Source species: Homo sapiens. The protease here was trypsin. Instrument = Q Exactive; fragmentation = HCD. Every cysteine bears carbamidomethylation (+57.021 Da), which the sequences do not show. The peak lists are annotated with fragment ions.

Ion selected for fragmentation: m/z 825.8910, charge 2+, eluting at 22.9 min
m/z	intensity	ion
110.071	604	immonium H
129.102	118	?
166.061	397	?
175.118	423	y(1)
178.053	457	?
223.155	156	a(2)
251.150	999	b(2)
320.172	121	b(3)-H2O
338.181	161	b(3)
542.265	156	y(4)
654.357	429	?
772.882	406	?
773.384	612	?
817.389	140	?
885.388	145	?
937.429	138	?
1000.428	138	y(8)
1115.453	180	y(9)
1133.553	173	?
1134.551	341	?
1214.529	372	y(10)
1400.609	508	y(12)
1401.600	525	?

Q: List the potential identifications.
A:
#1 LHSVVDDDLDTEHR (99%)

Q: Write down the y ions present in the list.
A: y1, y4, y8, y9, y10 and y12.

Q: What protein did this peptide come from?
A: Extracellular serine/threonine protein kinase FAM20C (FAM20C, Q8IXL6), residues 566 to 579.

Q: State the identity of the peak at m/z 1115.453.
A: Ion y(9) is the peak at m/z 1115.453: the last 9 residues (DDDLDTEHR), charge 1+.

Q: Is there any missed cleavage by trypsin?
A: No site was missed.